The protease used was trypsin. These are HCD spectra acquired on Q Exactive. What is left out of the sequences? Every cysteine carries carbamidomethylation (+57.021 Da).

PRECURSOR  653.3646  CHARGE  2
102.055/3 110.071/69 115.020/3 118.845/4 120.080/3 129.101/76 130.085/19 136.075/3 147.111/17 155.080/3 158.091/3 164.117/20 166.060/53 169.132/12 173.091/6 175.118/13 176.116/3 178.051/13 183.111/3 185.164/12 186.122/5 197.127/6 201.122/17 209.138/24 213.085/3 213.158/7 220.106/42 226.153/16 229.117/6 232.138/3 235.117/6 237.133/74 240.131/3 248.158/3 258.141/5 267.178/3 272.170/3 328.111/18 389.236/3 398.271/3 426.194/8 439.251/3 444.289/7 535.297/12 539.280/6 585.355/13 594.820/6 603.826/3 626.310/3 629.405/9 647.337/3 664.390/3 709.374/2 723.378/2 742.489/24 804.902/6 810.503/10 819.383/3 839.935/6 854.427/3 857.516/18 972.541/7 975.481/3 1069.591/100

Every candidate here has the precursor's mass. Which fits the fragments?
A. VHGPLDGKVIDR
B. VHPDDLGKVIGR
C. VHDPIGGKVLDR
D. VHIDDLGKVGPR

The peptide is VHPDDLGKVIGR (B). b and y ions matched in the spectrum: 5 for A, 11 for B, 6 for C and 6 for D.

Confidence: 99%
Identified fragments: 1069.591 y10; 237.133 b2; 110.071 imm H; 209.138 a2; 742.489 y7; 857.516 y8; 328.111 internal PDD; 201.122 internal DL-CO; 175.118 y1; 535.297 y10 2+; 185.164 internal VI-CO; 629.405 y6; 972.541 y9; 444.289 y4; 213.158 internal VI; 235.117 internal HP; 594.820 y11-H2O 2+; 229.117 internal DL; 186.122 internal GK; 603.826 y11 2+; 158.091 y1-NH3; 232.138 y2; 626.310 internal PDDLGK; 398.271 internal LGKV; 213.085 internal PD